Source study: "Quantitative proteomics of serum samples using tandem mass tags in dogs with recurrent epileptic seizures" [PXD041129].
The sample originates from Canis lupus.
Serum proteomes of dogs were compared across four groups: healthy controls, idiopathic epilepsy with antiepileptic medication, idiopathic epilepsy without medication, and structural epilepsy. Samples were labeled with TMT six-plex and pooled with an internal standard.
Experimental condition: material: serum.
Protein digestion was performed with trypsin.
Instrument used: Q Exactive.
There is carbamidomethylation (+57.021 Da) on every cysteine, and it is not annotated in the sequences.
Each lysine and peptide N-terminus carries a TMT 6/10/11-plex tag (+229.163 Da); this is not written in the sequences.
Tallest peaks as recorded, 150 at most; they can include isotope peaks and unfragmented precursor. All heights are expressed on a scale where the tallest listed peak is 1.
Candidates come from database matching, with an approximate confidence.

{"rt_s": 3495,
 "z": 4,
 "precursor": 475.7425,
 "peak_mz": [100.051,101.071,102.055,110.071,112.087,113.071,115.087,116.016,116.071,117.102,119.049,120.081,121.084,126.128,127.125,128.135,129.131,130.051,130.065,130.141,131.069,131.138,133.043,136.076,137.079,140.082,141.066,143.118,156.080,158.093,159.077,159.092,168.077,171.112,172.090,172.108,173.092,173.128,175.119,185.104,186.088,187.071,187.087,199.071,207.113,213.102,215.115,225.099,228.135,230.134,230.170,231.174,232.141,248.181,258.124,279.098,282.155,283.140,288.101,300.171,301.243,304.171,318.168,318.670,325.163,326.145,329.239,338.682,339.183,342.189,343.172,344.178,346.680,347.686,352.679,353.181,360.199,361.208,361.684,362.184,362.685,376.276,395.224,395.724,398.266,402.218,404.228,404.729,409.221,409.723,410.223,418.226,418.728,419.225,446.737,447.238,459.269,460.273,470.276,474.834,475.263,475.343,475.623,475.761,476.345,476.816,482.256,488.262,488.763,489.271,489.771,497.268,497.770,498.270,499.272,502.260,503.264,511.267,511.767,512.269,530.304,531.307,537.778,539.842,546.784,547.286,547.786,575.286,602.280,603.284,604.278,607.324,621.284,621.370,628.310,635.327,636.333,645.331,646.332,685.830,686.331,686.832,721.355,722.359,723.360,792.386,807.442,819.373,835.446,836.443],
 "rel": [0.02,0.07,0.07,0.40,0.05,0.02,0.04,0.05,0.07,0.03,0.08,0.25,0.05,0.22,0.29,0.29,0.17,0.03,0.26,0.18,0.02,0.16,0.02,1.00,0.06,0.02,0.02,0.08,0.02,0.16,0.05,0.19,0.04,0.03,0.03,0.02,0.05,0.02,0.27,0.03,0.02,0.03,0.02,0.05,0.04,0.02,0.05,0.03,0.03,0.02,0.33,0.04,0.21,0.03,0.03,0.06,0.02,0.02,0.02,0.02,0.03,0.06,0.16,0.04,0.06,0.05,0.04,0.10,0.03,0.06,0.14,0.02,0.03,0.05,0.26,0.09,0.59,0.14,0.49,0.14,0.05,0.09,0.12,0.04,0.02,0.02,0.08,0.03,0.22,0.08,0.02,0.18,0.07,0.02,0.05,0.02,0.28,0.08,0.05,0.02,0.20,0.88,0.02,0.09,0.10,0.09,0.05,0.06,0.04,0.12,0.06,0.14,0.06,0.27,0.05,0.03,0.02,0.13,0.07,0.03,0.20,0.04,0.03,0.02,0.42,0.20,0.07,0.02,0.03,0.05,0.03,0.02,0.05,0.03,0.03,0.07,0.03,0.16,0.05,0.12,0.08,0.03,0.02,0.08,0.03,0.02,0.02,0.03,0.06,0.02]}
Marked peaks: y1 (175.119); y2 (232.141); y3 (360.199); y4 (459.269); y5 (530.304); y6 (645.331); b1 (361.208); b2 (498.270); b3 (635.327); b3^2 (318.168); b4 (722.359); b4^2 (361.684); b5 (835.446); b5^2 (418.226); b6^2 (511.267); b7^2 (546.784); b8^2 (628.310); b9^2 (685.830); b10^2 (721.355); y1-17 (158.093); y2-17 (215.115); y3-18 (342.189); y3-17 (343.172); y3-17^2 (172.090); b4-18^2 (352.679); b5-18^2 (409.221); b6-18^2 (502.260); b7-18^2 (537.778); a2 (470.276); int. AV-28 (143.118); int. DA-28 (159.077); int. AV (171.112); int. QG (186.088); int. DA (187.071); int. HS (225.099); int. VQ (228.135); int. WA (258.124); int. YD (279.098); int. LW (300.171); Q immonium (101.071); H immonium (110.071); R-17 immonium (112.087); Y immonium (136.076); W immonium (159.092); cleaved tag (230.170); reporter ion (126.128); reporter ion (127.125); reporter ion (128.135); reporter ion (129.131); reporter ion (130.141); reporter ion (131.138); Y immonium isotope (137.079); cleaved tag isotope (231.174); b3^2 isotope (318.670); y3-17 isotope (344.178); b4-18^2 isotope (353.181); b4^2 isotope (362.184); b4^2 2nd isotope (362.685); b5-18^2 isotope (409.723); b5-18^2 2nd isotope (410.223); b5^2 isotope (418.728); b5^2 2nd isotope (419.225); y4 isotope (460.273); b2 isotope (499.272); b6^2 isotope (511.767); b6^2 2nd isotope (512.269); y5 isotope (531.307); b7^2 isotope (547.286); b7^2 2nd isotope (547.786); b3 isotope (636.333); y6 isotope (646.332); b9^2 isotope (686.331); b9^2 2nd isotope (686.832); b4 isotope (723.360); b5 isotope (836.443)
ID: MHHSLWAYDAVQGR
Confidence in the match: 99%
Explained intensity: 68% | Bonds covered: 13 of 13 | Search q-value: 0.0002 | Protein: Protein AMBP (AMBP, A0A8I3RV60) | Taxon: Canis lupus | Order not shown by the fragments: none